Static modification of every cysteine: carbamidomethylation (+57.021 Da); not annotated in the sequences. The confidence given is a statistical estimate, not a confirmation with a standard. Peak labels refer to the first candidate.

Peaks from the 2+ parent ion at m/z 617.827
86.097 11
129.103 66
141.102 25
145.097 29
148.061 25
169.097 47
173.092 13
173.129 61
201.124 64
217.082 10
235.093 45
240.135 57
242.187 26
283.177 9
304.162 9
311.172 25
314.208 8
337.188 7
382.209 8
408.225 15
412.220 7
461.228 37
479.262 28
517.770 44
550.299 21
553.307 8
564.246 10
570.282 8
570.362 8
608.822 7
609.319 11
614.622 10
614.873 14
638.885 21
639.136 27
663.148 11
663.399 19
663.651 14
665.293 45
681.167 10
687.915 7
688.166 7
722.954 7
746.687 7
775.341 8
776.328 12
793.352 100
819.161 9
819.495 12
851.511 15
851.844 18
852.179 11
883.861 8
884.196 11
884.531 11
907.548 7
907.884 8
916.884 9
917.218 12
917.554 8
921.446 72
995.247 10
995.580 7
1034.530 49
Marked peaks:
793.352  y6+
921.446  y7+
201.124  b2+
173.129  a2+
1034.530  y8+
665.293  y5+
517.770  y8++
461.228  y7++
242.187  internal IK
148.061  y1+
776.328  y6-NH3+
609.319  p-NH3++
86.097  imm L/I
564.246  y4+
304.162  y2+
314.208  b3+
775.341  y6-H2O+
570.362  b5+
608.822  p-H2O++
Suggested sequence: TVIKQTMERE
How sure: confident, 99%
Source protein: Translation machinery-associated protein 16 (TMA16, Q96EY4)
Taxon: Homo sapiens

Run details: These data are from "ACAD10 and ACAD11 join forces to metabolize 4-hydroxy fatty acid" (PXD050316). organism=Homo sapiens. Experimental condition: material: cell lysate affinity pull-down; extract: anti-HA pull-down. Digest: Glu-C. Instrument: Orbitrap Fusion Lumos (fragmentation by HCD).